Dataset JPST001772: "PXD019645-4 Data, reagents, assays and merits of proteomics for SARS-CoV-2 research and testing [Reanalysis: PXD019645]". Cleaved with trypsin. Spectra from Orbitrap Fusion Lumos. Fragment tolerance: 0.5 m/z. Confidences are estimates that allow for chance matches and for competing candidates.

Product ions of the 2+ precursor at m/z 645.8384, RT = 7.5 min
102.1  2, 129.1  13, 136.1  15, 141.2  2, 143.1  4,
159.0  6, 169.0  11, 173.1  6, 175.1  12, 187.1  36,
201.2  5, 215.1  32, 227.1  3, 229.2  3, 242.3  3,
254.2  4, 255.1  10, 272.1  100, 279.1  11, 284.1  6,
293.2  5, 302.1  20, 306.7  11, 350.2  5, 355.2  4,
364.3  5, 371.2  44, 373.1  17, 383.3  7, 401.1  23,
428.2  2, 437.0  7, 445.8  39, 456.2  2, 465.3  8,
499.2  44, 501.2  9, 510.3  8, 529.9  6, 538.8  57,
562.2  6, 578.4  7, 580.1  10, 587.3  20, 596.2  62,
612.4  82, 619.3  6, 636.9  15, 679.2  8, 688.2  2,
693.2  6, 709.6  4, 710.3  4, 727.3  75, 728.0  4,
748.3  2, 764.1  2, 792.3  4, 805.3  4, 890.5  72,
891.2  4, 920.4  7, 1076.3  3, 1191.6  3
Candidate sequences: {"VDGEYDLKVPR": 0.99}
Mods: none
Chemical formula: C57H91N15O19
Precursor mass error: +0.5 ppm
Explained intensity: 80%
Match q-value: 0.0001
Neutral mass: 1289.662 Da
Residues the ladder does not order: G3-E4, V9-P10
Peak identities: 175.1 is y1, 371.2 is y3, 499.2 is y4, 612.4 is y5, 306.7 is y5 2+, 727.3 is y6, 364.3 is y6 2+, 890.5 is y7, 445.8 is y7 2+, 538.8 is y9 2+, 1191.6 is y10, 596.2 is y10 2+, 215.1 is b2, 401.1 is b4, 679.2 is b6, 792.3 is b7, 920.4 is b8, 255.1 is y2-NH3, 710.3 is y6-NH3, 355.2 is y6-H2O 2+, 587.3 is y10-H2O 2+, 187.1 is a2, 373.1 is a4, 272.1 is y2 or b3, 501.2 is y8-H2O 2+ or b9-H2O 2+, 510.3 is y8 2+ or b9 2+, 636.9 is parent-H2O 2+, 136.1 is imm Y